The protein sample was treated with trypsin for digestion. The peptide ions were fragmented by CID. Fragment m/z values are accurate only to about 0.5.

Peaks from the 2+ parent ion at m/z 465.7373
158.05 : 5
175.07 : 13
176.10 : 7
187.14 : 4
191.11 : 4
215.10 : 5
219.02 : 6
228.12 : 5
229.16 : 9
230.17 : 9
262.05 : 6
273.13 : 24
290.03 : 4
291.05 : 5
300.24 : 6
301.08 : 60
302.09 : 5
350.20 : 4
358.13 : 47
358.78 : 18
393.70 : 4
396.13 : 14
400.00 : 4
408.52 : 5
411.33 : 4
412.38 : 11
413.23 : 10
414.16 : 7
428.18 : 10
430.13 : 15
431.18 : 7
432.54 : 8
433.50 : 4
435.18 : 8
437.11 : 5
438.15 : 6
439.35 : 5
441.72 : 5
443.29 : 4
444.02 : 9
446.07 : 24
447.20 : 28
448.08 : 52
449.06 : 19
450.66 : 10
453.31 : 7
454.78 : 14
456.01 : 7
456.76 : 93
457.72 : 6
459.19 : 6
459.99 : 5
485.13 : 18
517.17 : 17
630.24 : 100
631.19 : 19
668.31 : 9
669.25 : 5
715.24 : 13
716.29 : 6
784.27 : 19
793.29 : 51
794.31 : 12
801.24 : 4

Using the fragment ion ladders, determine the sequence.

Charge 2+ and m/z 465.7373 put the neutral mass of the precursor at 929.460 Da.

y ladder from the C-terminus, baseline water + proton = 19.018:
y2 262.05: +243.03 = possibly D + K/Q, or E + N, or G + W, or R + S
y4 446.07: +184.02 = possibly A + L/I, or P + S
y5 517.17: +71.10 = A
y6 630.24: +113.07 = L/I
y7 793.29: +163.05 = Y
From the last y ion to the whole peptide (MH+): 137.18 = H

The b ladder begins at 1.007 (a proton) and is read from the N-terminus:
b2 301.08: +300.07 = possibly H + Y, or N + W
b3 414.16: +113.08 = L/I
b4 485.13: +70.97 = A
b6 669.25: +184.12 = possibly A + L/I, or P + S
b7 784.27: +115.02 = D
MH+ minus water minus the last b ion: 128.19 = K/Q

Partial sequence: HYLA<gap 184.12>D(K/Q). Mass does not tell L from I, so L stands for either.

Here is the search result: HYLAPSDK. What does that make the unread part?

The gap of 184.12 is PS, calculated 184.085.
The peptide's calculated mass is 929.461 Da.

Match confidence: near certain
Fragment ions: 630.24 -> y6+, 456.76 -> precursor-H2O++, 301.08 -> b2+, 793.29 -> y7+, 446.07 -> y4+, 273.13 -> a2+, 784.27 -> b7+, 631.19 -> y6+ iso1, 485.13 -> b4+, 517.17 -> y5+, 396.13 -> b3-H2O+, 794.31 -> y7+ iso1, 414.16 -> b3+, 262.05 -> y2+, 669.25 -> b6+